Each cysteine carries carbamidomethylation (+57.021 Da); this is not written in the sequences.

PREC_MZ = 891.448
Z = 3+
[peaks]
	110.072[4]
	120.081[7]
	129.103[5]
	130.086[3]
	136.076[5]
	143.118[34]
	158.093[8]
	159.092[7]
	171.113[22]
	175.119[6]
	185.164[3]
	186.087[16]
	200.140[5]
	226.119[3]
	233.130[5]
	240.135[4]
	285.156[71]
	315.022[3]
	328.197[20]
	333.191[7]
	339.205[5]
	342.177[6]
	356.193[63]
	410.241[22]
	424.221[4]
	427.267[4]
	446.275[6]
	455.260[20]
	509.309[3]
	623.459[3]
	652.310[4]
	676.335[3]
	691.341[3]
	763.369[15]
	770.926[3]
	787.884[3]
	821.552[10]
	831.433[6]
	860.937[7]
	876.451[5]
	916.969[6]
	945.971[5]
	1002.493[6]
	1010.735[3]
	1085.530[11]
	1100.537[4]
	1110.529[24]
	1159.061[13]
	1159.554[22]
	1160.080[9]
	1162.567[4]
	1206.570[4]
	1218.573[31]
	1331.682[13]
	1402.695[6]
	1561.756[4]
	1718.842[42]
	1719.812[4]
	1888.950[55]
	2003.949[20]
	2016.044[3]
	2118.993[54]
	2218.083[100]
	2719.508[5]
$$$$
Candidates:
  GLNAVVDDGIGTSAALGNTDNRDLWK, firm, 99%
Modified residues: none | Molecular formula: C113H182N34O41 | Theoretical neutral mass: 2671.3202 Da | Matched intensity: 75% | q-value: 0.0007 | Protein match: Uncharacterized protein (Tb10.61.2210, Q388F2) | Residues: 300-325 | Species: Trypanosoma brucei | Neutral mass: 2671.322 Da | Stretches of unproven order: G1-L2, G9-I10, G11-A14, G17-D20, N21-D23, W25-K26
Annotated peaks:
- y2, 333.191
- y3, 446.275
- y6, 831.433
- y10, 1218.573
- y11, 1331.682
- y12, 1402.695
- y16, 1718.842
- y18, 1888.950
- y19, 2003.949
- y19²⁺, 1002.493
- y20, 2118.993
- y21, 2218.083
- y22²⁺, 1159.061
- b2, 171.113
- b3, 285.156
- b4, 356.193
- b5, 455.260
- y1-H2O, 129.103
- y1-NH3, 130.086
- y21-H2O²⁺, 1100.537
- a2, 143.118
- a4, 328.197
- a5, 427.267
- int. NA-CO, 158.093
- int. NA, 186.087
- imm. W, 159.092
- y22²⁺ 13C, 1159.554

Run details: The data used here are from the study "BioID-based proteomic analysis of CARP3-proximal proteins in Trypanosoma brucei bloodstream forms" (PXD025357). organism=Trypanosoma brucei. Experimental condition: material: cells; time: bloodstream form. The protein sample was treated with trypsin for digestion. Instrument used: Q Exactive. Where isotope peaks gave a fragment's charge, it was converted to its singly charged m/z.